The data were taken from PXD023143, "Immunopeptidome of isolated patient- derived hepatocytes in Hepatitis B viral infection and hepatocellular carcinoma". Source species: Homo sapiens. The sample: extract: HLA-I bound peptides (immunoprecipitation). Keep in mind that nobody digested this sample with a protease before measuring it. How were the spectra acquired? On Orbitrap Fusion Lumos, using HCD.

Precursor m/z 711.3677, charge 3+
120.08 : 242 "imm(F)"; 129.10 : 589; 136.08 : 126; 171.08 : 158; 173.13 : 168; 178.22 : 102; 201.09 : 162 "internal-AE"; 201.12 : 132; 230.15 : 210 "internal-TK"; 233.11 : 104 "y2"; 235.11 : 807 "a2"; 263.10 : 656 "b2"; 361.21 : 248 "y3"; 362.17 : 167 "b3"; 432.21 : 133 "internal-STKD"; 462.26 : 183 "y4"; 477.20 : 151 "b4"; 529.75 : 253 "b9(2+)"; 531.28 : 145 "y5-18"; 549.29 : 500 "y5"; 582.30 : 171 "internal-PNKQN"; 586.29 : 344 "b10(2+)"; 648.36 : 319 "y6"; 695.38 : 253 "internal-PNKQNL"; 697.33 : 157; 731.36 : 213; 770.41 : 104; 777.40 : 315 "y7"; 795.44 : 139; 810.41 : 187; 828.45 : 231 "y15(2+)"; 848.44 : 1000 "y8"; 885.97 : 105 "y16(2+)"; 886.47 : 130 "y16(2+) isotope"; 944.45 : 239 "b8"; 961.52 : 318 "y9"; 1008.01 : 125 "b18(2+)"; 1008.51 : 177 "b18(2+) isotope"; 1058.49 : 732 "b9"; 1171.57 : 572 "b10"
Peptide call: DFVDPNKQNLIAEVSTKDV (confidence 99%)
Mods: none
Elemental formula: C93H150N24O33
Monoisotopic mass: 2131.0797 Da
Mass error: +0.7 ppm
Cleavages seen: 14 of 18
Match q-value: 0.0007
Protein: Carbamoyl-phosphate synthase [ammonia], mitochondrial (CPS1, P31327)
Protein's organism: Homo sapiens
Precursor neutral mass: 2131.081 Da
Stretches of unproven order: D1-F2, P5-Q8